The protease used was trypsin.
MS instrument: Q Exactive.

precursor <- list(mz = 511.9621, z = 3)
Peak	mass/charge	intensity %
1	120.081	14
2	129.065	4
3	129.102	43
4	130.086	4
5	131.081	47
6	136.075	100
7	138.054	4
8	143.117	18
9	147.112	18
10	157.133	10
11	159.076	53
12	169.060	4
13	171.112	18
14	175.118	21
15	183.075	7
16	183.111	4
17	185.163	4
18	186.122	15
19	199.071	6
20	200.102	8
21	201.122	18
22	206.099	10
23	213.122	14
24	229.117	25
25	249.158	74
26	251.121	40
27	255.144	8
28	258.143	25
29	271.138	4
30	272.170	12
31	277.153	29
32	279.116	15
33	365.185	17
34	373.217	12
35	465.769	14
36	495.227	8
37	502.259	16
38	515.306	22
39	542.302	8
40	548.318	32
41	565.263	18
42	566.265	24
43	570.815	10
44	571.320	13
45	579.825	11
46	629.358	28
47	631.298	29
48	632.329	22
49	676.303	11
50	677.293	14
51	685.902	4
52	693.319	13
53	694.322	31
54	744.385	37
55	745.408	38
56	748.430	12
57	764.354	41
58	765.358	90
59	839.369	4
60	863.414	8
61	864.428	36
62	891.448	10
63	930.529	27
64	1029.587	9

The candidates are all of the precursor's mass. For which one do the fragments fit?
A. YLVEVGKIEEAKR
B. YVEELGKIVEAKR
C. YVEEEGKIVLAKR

A
The matched b and y ions number 12 for A, 2 for B and 2 for C.

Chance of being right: 90%
Fragment assignments:
136.08 → immonium Y
175.12 → y_1
249.16 → a_2
277.15 → b_2
373.22 → y_6 2+
465.77 → y_8 2+
515.31 → y_9 2+
570.82 → y_10-H2O 2+
571.32 → y_10-NH3 2+
579.83 → y_10 2+
629.36 → y_11 2+
632.33 → y_5
685.90 → y_12 2+
745.41 → y_6
930.53 → y_8
1029.59 → y_9